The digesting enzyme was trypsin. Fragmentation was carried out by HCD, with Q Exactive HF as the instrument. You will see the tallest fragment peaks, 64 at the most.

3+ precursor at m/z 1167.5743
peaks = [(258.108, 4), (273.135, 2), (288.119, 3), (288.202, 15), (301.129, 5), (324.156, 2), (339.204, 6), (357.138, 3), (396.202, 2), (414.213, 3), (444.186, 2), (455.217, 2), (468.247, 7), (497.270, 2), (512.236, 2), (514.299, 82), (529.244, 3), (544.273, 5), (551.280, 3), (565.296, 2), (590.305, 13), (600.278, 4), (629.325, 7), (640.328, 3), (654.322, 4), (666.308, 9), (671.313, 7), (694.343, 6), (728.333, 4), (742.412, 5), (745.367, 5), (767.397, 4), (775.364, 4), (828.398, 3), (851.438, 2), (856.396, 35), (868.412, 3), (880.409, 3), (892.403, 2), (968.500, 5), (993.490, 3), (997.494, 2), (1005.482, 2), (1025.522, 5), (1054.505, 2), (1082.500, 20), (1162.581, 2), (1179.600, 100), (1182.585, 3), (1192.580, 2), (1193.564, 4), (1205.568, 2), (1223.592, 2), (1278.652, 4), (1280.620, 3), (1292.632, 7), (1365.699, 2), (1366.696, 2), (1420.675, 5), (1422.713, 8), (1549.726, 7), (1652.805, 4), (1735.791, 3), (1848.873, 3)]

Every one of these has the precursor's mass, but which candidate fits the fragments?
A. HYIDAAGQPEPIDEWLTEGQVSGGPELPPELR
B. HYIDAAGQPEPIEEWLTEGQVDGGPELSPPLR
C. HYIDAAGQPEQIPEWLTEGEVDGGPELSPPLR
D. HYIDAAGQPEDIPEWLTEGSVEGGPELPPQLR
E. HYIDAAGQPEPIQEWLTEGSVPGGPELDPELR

E, HYIDAAGQPEPIQEWLTEGSVPGGPELDPELR.

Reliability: 99%
Annotated peaks: 288.202 (y2), 514.299 (y4), 629.325 (y5), 742.412 (y6), 968.500 (y8), 1025.522 (y9), 1179.600 (y11), 590.305 (y11 2+), 1278.652 (y12), 1365.699 (y13), 1422.713 (y14), 1652.805 (y16), 301.129 (b2), 414.213 (b3), 529.244 (b4), 600.278 (b5), 671.313 (b6), 728.333 (b7), 856.396 (b8), 1082.500 (b10), 1292.632 (b12), 1420.675 (b13), 1549.726 (b14), 775.364 (b14 2+), 1735.791 (b15), 868.412 (b15 2+), 1848.873 (b16), 497.270 (y4-NH3), 1162.581 (y11-NH3), 396.202 (b3-H2O), 273.135 (a2), 828.398 (a8), 258.108 (int(QE)), 288.119 (int(TEG)), 324.156 (int(PEP)), 339.204 (int(PIQ)), 444.186 (int(QEW)), 468.247 (int(EPIQ)), 551.280 (int(PGGPEL)), 565.296 (int(PEPIQ)), 654.322 (int(PIQEW)), 694.343 (int(PEPIQE)), 1366.696 (y13 13C)